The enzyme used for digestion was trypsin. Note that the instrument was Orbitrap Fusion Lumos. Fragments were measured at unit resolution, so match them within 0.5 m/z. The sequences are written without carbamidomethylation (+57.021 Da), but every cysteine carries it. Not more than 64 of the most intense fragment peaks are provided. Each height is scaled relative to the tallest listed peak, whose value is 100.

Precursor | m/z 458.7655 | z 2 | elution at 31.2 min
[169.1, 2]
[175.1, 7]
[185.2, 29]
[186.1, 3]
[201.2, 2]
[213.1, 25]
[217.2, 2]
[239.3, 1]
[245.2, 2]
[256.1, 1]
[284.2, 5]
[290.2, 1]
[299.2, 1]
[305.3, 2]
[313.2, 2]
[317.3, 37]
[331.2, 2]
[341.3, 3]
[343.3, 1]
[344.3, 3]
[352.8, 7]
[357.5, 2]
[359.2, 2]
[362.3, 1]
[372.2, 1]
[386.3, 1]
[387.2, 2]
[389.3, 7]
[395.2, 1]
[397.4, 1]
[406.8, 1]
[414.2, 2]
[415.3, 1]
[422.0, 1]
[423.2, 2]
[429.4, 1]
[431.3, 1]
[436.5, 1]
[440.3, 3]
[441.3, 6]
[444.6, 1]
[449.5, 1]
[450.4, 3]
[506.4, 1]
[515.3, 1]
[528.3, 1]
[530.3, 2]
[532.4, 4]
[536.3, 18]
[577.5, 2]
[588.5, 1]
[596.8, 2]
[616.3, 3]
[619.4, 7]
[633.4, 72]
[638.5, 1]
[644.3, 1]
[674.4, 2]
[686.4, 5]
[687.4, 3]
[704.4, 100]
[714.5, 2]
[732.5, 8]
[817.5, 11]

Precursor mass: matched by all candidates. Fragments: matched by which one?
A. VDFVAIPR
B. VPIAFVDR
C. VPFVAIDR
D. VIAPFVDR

Answer D: VIAPFVDR.

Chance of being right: 99%
What each peak is:
  175.1 y1
  185.2 a2
  213.1 b2
  284.2 b3
  317.3 y5++
  352.8 y6++
  389.3 y3
  536.3 y4
  616.3 y5-NH3
  633.4 y5
  686.4 y6-H2O
  704.4 y6
  817.5 y7